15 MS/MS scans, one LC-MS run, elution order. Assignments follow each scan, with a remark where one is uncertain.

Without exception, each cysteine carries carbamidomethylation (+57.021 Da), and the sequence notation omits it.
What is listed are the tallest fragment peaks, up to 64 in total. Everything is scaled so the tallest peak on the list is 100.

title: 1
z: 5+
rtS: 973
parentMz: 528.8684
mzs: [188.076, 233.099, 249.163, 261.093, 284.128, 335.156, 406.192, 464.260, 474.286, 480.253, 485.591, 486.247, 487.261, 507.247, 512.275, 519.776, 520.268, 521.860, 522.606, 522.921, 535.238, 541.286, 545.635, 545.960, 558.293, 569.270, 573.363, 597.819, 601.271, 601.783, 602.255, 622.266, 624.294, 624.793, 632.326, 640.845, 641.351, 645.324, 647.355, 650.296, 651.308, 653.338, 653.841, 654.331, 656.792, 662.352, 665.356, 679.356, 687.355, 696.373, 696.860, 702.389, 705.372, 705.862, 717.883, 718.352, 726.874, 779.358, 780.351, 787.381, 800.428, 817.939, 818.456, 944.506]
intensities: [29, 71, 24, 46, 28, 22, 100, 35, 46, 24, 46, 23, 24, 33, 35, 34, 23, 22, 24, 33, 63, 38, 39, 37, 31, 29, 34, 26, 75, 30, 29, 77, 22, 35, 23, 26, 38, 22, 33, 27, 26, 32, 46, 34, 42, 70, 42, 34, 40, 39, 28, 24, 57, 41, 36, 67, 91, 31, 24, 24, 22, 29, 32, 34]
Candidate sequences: {"KENSGAAEKPVTIHATPEGTSEACR": "tentative, 60%"}
Fragment ions: y2 = 335.156, y3 = 406.192, y4 = 535.238, y5 = 622.266, y7 = 780.351, b8 = 787.381, b16^2 = 817.939, b16^3 = 545.635, b6-H2O = 569.270, b12-H2O^2 = 597.819

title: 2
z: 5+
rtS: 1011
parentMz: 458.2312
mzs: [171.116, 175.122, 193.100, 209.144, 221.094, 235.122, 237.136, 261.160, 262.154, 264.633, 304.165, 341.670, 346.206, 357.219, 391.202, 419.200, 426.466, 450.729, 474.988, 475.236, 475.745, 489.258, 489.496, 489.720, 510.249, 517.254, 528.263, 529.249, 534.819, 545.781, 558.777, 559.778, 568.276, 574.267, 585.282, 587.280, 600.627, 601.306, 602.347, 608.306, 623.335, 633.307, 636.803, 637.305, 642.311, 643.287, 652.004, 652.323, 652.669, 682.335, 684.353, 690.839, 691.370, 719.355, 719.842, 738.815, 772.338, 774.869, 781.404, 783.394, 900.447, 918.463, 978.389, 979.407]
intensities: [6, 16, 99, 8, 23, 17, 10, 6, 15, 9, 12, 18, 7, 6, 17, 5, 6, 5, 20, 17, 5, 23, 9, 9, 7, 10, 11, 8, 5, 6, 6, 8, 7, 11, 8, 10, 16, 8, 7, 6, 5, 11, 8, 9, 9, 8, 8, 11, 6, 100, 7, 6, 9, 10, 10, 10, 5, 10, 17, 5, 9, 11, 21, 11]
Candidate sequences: {"GYLGPPHQGPPMHHVPGHESR": "firm, 99%"}
Chemical formula: C101H147N33O27S
Theoretical neutral mass: 2286.0865 Da
Matched intensity: 58%
Order not fixed by the main ion series: G1-Y2, L3-G4, P6-Q8, P11-M12, H18-E19
Fragment ions: y1 = 175.122, y2 = 262.154, y4^2 = 264.633, y5 = 585.282, y6 = 682.335, y6^2 = 341.670, y7 = 781.404, y8 = 918.463, y9^2 = 528.263, y11^2 = 642.311, y12^2 = 690.839, y13^2 = 719.355, y16^2 = 900.447, y16^3 = 600.627, b2 = 221.094, b4 = 391.202, y4-H2O = 510.249, y8-H2O^2 = 450.729, y11-H2O^2 = 633.307, y14-NH3^2 = 774.869, a2 = 193.100, LG internal = 171.116, HV-CO internal = 209.144, PH internal = 235.122, HV internal = 237.136, PPHQG internal = 517.254

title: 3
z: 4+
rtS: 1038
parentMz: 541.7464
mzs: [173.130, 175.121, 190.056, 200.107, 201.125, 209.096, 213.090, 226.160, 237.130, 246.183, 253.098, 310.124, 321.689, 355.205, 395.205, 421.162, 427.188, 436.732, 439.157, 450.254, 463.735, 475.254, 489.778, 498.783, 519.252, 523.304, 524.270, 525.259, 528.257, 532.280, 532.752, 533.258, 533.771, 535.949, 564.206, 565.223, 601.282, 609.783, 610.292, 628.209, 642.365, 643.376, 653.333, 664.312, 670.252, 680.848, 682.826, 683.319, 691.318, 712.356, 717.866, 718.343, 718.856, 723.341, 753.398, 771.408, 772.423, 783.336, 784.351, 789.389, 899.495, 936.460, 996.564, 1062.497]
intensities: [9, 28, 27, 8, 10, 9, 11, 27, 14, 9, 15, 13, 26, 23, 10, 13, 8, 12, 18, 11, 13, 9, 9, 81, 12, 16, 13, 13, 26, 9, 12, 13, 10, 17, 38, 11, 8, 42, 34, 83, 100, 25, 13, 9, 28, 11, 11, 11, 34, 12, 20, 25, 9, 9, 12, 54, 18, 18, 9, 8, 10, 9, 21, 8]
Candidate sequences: {"DSSHNELYYEEAEHERR": "good, 90%"}
Chemical formula: C90H130N28O35
Theoretical neutral mass: 2162.9253 Da
Matched intensity: 17%
Order not fixed by the main ion series: D1-E6, E11-R16
Fragment ions: y1 = 175.121, y7^2 = 463.735, y8^2 = 528.257, y9^2 = 609.783, y10^2 = 691.318, b6 = 670.252, b7 = 783.336, y8-H2O^2 = 519.252, y9-NH3^2 = 601.282

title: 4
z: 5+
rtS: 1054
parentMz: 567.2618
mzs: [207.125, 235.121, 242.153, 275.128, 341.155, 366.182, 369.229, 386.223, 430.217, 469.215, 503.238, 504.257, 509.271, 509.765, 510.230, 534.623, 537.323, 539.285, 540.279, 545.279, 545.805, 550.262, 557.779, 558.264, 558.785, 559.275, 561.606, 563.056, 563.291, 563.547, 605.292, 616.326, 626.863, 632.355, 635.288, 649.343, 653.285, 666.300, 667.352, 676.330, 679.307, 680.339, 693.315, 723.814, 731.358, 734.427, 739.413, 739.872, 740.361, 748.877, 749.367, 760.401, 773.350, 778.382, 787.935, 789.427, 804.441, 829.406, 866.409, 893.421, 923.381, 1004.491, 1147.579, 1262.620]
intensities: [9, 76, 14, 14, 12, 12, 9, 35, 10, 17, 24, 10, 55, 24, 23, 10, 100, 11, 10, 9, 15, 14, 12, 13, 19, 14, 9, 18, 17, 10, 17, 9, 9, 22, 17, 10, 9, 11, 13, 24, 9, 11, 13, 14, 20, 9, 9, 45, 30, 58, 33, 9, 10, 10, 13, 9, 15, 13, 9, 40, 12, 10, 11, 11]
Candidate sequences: {"HHVELDQQNGEVDGHTICQHCYR": "good, 90%"}
Chemical formula: C116H174N40O40S2
Theoretical neutral mass: 2831.2252 Da
Matched intensity: 13%
Order not fixed by the main ion series: V3-E4, Q8-E11, G14-I17, C18-R23
Fragment ions: y6 = 923.381, y10^2 = 666.300, y11^2 = 723.814, y12^2 = 773.350, b2 = 275.128, b4 = 503.238, b5 = 616.326, b6 = 731.358, b6^2 = 366.182, b7^2 = 430.217, b11-H2O^2 = 635.288

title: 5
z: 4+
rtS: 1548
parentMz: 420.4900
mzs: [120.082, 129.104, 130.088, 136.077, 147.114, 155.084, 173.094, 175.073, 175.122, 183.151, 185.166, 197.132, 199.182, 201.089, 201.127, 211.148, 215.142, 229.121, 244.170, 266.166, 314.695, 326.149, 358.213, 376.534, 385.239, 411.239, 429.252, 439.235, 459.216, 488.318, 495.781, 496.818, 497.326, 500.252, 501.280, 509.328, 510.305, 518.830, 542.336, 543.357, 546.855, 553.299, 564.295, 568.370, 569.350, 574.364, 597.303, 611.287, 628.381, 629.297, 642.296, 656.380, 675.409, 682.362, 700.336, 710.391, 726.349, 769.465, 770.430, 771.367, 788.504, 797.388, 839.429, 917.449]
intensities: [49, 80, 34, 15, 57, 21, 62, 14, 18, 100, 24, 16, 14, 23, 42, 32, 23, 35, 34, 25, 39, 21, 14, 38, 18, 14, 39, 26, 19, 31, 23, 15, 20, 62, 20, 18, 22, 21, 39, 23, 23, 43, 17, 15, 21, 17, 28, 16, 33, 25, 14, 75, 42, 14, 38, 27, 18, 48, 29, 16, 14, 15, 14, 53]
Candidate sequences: {"AELRDDPIISTHLAK": "firm, 99%"}
Chemical formula: C73H123N21O24
Theoretical neutral mass: 1677.9050 Da
Matched intensity: 33%
Order not fixed by the main ion series: A1-E2, L3-D6, T11-A14
Fragment ions: y1 = 147.114, y5 = 569.350, y6 = 656.380, y7 = 769.465, y7^2 = 385.239, b2 = 201.089, b6 = 700.336, b7 = 797.388, y1-H2O = 129.104, y1-NH3 = 130.088, y2-NH3 = 201.127, a2 = 173.094, STH internal = 326.149, ISTH internal = 439.235, LRDD internal = 500.252

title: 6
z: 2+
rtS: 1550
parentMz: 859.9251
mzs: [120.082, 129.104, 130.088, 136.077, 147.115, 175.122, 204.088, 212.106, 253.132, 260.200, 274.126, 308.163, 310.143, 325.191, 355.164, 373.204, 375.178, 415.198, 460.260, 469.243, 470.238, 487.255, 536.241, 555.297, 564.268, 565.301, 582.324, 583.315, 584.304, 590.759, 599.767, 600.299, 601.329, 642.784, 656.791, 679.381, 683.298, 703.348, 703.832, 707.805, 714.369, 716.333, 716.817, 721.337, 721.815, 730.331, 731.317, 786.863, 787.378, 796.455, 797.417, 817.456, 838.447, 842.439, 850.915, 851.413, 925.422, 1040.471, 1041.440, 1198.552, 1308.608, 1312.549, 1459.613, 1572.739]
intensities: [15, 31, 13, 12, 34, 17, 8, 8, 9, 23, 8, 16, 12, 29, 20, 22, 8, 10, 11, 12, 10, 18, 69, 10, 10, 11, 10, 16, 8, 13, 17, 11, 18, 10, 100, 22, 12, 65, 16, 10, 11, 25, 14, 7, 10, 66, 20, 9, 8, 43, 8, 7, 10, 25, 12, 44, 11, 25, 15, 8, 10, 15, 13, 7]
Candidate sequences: {"REEMHLEDSANFIK": "firm, 99%"}
Chemical formula: C73H115N21O25S
Theoretical neutral mass: 1717.8094 Da
Matched intensity: 42%
Order not fixed by the main ion series: R1-E3, M4-H5, L6-E7, S9-A10
Fragment ions: y1 = 147.115, y2 = 260.200, y6 = 679.381, b3 = 415.198, b5 = 683.298, b7 = 925.422, b8 = 1040.471, b10^2 = 599.767, b11 = 1312.549, b11^2 = 656.791, b12 = 1459.613, b12^2 = 730.331, b13 = 1572.739, b13^2 = 786.863, y1-H2O = 129.104, y1-NH3 = 130.088, b10-H2O^2 = 590.759, b12-NH3^2 = 721.815, precursor-H2O^2 = 850.915, precursor-NH3^2 = 851.413, F immonium = 120.082

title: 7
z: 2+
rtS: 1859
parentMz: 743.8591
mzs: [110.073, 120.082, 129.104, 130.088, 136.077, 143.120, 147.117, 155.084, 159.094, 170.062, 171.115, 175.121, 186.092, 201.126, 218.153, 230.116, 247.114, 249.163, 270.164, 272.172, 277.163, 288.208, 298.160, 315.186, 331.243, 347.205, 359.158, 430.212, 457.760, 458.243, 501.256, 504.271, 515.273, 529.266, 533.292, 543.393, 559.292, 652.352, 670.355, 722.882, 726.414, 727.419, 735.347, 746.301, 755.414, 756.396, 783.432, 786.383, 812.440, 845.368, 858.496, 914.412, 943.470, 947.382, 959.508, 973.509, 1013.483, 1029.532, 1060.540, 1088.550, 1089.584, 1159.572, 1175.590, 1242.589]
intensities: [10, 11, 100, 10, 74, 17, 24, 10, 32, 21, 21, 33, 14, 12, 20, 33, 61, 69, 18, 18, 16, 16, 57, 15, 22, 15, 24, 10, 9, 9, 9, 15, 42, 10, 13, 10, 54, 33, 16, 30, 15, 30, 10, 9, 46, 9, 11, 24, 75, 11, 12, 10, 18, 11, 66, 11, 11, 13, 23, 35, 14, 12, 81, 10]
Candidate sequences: {"DSNNLCLHFNPR": "good, 90%"}
Chemical formula: C62H95N21O20S
Theoretical neutral mass: 1485.6783 Da
Matched intensity: 9%
Order not fixed by the main ion series: D1-L5, F9-N10
Fragment ions: y1 = 175.121, y2 = 272.172, y4 = 533.292, y5 = 670.355, y6 = 783.432, y7 = 943.470, precursor-NH3^2 = 735.347, H immonium = 110.073, F immonium = 120.082

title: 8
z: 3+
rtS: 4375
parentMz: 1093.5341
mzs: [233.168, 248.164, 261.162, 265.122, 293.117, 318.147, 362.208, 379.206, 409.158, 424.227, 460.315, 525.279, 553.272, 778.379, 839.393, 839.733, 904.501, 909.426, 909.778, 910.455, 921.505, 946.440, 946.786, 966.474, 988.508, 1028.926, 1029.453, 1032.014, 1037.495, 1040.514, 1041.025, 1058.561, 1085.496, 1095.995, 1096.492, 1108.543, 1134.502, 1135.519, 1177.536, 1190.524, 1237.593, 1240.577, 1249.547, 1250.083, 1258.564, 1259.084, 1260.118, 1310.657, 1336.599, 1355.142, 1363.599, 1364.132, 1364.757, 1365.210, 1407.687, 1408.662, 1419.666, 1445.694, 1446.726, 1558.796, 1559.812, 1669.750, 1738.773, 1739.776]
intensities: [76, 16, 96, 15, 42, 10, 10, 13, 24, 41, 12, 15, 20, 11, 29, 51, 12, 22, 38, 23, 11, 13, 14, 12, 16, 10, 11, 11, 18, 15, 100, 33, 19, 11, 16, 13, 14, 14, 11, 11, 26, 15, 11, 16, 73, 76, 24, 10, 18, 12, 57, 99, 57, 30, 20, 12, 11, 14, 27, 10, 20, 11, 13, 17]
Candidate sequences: {"FLYEPLPVESHLDHCMHDHFNAEIVTK": "good, 90%"}
Chemical formula: C148H216N38O43S2
Theoretical neutral mass: 3277.5325 Da
Matched intensity: 32%
Order not fixed by the main ion series: F1-L2, P5-L6, P7-E9, S10-D13, H14-M16, H17-D18, F20-E23, I24-V25, T26-K27
Fragment ions: y2 = 248.164, y4 = 460.315, y8 = 921.505, y9 = 1058.561, y11 = 1310.657, y14 = 1738.773, y18^2 = 1095.995, y21^2 = 1258.564, b2 = 261.162, b3 = 424.227, b4 = 553.272, y7-NH3^2 = 379.206, y21-H2O^2 = 1249.547, y21-NH3^2 = 1250.083, y23-NH3^2 = 1355.142, y24-NH3^2 = 1419.666, b22-H2O^2 = 1336.599, a2 = 233.168, y18^2+i = 1096.492, y14+i = 1739.776

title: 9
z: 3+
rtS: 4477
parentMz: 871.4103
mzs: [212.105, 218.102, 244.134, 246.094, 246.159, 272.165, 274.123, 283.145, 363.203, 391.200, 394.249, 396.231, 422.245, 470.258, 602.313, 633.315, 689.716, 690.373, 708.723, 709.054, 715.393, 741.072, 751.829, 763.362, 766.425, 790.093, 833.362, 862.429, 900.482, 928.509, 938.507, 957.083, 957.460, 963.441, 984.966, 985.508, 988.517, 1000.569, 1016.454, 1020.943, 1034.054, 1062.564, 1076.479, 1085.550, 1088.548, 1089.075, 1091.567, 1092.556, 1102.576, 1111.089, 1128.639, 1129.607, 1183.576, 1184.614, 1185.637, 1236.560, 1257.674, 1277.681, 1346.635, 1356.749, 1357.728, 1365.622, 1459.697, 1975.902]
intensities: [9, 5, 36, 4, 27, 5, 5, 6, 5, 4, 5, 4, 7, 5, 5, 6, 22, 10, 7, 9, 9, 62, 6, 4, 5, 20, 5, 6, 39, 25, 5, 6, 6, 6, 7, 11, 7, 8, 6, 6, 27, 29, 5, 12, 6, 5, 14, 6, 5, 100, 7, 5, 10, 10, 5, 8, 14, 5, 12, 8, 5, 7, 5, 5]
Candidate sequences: {"NMEGVLTDADCESVYPVVYASHR": "tentative, 60%"}
Fragment ions: y4 = 470.258, y5 = 633.315, y8 = 928.509, y9 = 1091.567, y11 = 1277.681, y17^2 = 984.966, b2 = 246.094, a2 = 218.102
Likely co-fragmented peptide: LASIVEQVSVLQNQGR (2+), giving b3 = 272.165, y6 = 715.393, y9 = 1000.569, y11 = 1257.674

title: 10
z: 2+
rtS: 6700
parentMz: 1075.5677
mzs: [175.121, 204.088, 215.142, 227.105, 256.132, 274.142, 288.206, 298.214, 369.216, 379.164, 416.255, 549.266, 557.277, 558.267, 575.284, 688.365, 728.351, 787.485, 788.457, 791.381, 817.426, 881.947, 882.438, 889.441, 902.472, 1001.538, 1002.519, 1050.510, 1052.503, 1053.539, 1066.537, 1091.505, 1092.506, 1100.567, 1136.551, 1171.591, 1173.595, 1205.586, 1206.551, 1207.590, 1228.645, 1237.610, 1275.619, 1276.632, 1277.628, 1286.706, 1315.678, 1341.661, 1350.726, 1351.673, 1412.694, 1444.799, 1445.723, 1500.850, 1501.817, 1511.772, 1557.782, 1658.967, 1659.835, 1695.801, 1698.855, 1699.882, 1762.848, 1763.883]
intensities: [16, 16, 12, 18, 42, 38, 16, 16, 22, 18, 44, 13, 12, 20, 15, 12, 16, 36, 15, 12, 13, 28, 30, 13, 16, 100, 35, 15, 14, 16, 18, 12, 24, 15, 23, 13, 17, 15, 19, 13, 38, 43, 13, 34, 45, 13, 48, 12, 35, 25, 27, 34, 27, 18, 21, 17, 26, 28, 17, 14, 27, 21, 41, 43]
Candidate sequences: {"QSYLTLESGAVPLLEDTASR": "good, 90%"}
Chemical formula: C93H152N24O34
Theoretical neutral mass: 2149.0903 Da
Matched intensity: 26%
Order not fixed by the main ion series: Q1-Y3, L4-T5, L6-E7, G9-A10, P12-L13, L14-E15, D16-S19
Fragment ions: y1 = 175.121, y5 = 549.266, y7 = 791.381, y9 = 1001.538, y12 = 1228.645, y13 = 1315.678, y15 = 1557.782, b3 = 379.164, b10 = 1050.510, y19-H2O^2 = 1002.519, b5-H2O = 575.284, b6-H2O = 688.365, b16-H2O = 1698.855, precursor-H2O^2 = 1066.537

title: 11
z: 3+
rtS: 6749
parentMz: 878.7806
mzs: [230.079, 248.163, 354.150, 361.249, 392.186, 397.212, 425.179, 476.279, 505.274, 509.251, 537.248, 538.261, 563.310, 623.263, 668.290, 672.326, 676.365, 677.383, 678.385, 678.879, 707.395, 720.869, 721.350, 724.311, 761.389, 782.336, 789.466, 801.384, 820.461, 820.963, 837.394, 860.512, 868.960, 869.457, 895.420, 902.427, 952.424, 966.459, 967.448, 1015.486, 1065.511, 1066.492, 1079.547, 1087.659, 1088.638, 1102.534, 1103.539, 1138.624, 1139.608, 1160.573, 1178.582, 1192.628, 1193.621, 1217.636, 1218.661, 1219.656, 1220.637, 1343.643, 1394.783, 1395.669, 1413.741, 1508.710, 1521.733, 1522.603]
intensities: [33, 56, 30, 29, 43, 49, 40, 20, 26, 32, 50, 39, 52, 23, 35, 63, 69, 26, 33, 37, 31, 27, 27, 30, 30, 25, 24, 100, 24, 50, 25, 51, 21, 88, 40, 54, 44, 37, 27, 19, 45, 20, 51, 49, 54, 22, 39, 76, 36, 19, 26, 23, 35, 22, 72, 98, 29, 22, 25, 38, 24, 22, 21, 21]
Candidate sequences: {"TPIIGSCGTQEQALLIDLTSNSCR": "good, 90%"}
Chemical formula: C108H184N32O40S2
Theoretical neutral mass: 2633.2789 Da
Matched intensity: 12%
Order not fixed by the main ion series: T1-Q10, E11-A13, S20-R24
Fragment ions: y5 = 623.263, y6 = 724.311, y7 = 837.394, y8 = 952.424, y9 = 1065.511, y10 = 1178.582, b10 = 1015.486, b13 = 1343.643, y6-NH3^2 = 354.150, y10-H2O = 1160.573

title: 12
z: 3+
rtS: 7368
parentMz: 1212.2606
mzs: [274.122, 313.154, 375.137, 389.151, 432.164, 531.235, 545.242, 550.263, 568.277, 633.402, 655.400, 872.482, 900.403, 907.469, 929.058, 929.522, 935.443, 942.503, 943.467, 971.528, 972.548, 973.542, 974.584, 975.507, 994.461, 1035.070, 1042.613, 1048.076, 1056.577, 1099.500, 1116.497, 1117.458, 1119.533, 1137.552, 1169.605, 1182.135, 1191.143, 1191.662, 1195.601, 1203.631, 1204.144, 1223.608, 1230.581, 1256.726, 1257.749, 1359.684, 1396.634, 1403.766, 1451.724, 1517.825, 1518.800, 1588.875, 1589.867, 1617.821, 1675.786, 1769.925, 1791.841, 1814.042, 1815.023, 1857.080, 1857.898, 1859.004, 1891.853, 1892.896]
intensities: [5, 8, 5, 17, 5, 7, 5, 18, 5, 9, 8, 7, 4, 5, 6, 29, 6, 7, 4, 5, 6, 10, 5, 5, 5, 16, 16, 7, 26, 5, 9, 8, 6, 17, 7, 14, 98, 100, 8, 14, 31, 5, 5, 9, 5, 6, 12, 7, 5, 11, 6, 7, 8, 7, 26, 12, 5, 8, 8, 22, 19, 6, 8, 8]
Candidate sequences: {"ICDVGVSLPLDENMTVTDPEACYIGTEPWKPK": "good, 90%"}
Chemical formula: C159H248N38O53S3
Theoretical neutral mass: 3633.7041 Da
Matched intensity: 11%
Order not fixed by the main ion series: I1-C2, V4-G5, V6-D11, E12-V16, T17-D18, P19-I24, G25-E27, P28-K32
Fragment ions: y5 = 655.400, y8 = 942.503, y14 = 1675.786, y16 = 1891.853, b2 = 274.122, b3 = 389.151, b5 = 545.242, b11 = 1169.605

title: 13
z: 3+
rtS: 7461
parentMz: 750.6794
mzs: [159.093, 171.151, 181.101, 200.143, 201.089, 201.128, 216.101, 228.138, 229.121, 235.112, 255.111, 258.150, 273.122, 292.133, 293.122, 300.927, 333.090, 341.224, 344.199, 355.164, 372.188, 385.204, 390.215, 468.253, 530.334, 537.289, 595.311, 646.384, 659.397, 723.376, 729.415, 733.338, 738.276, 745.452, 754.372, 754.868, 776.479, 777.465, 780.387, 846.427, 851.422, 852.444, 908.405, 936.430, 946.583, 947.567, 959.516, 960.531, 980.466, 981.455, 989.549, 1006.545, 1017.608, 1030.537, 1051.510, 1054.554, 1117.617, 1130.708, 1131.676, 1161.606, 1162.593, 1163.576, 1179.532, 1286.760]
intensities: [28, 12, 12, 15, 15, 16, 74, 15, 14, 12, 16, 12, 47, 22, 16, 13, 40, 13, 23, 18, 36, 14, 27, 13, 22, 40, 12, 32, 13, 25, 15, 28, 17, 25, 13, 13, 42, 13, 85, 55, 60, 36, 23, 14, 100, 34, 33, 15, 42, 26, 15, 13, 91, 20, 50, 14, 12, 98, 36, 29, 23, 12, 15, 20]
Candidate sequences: {"DGCLYEVAYQAEAGWFSQR": "good, 90%"}
Chemical formula: C100H140N26O32S
Theoretical neutral mass: 2248.9848 Da
Matched intensity: 24%
Order not fixed by the main ion series: D1-C3, L4-E6, V7-A8, Y9-Q10, S17-R19
Fragment ions: y3 = 390.215, y4 = 537.289, y5 = 723.376, y6 = 780.387, y7 = 851.422, y8 = 980.466, y9 = 1051.510, b3 = 333.090, b6 = 738.276, b8 = 908.405, W immonium = 159.093

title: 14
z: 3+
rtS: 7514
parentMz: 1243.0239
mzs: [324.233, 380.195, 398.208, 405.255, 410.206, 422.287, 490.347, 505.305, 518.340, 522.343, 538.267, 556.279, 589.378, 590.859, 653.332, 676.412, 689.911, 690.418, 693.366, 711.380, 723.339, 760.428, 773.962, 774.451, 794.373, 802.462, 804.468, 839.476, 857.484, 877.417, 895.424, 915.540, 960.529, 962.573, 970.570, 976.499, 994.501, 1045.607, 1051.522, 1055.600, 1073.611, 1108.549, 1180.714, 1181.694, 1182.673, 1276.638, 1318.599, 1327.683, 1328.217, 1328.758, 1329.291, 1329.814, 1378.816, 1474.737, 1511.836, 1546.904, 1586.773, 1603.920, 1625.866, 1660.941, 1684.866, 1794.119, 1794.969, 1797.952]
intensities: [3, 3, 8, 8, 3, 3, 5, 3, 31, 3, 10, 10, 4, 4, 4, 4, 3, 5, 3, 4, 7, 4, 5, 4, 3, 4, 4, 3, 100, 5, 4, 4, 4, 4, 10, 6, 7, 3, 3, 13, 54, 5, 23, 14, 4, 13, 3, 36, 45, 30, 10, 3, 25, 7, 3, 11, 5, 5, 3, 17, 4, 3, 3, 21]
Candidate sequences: {"ASPATQPPPLLPPSATGPDATVGGPAPTPLLPPSATASVK": "good, 90%"}
Chemical formula: C168H272N42O53
Theoretical neutral mass: 3725.9880 Da
Matched intensity: 56%
Order not fixed by the main ion series: A1-Q6, P8-L10, P12-V22, P25-A26, P27-T28, P29-L30, P33-A35, T36-K40
Fragment ions: y5 = 505.305, y8 = 760.428, y9 = 857.484, y10 = 970.570, y12 = 1180.714, y12^2 = 590.859, y14 = 1378.816, y14^2 = 689.911, y16 = 1546.904, y16^2 = 773.962, y17 = 1603.920, y17^2 = 802.462, y18 = 1660.941, b6 = 556.279, b7 = 653.332, b10 = 960.529, b11 = 1073.611, y9-H2O = 839.476, b5-H2O = 410.206, b6-H2O = 538.267, b11-H2O = 1055.600, PLL internal = 324.233, PATQ internal = 398.208, PPPL internal = 405.255, PPPLL internal = 518.340, y14^2+i = 690.418

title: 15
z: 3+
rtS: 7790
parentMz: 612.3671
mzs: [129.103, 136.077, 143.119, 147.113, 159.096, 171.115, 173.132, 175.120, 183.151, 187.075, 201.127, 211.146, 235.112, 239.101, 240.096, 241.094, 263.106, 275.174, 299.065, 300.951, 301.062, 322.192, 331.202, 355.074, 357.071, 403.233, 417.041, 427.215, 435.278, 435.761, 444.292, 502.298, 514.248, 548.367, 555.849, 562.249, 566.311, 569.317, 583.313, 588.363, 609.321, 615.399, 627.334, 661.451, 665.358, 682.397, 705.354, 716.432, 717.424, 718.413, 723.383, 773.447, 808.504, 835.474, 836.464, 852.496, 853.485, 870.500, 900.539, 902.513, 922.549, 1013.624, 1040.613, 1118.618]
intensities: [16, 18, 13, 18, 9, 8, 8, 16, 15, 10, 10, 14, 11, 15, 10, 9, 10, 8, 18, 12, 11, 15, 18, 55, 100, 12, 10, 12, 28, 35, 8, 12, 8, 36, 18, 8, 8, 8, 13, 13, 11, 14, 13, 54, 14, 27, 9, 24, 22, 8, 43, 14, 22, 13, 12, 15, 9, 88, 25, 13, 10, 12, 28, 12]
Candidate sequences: {"INAGLNVIGIPSEIISPK": "good, 90%"}
Chemical formula: C83H143N21O25
Theoretical neutral mass: 1834.0564 Da
Matched intensity: 27%
Order not fixed by the main ion series: I1-N6, S12-I14, S16-P17
Fragment ions: y1 = 147.113, y3 = 331.202, y4 = 444.292, y7 = 773.447, y8 = 870.500, y8^2 = 435.761, y10 = 1040.613, b6 = 583.313, b7 = 682.397, b9 = 852.496, y1-H2O = 129.103, y8-NH3 = 853.485, b7-NH3 = 665.358, b9-NH3 = 835.474

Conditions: Sample species: Homo sapiens. Experimental condition: strain: HK-2; material: cells; treatment: sodium oxalate. Proteolytic enzyme: trypsin. MS/MS on Q Exactive, fragmentation by HCD.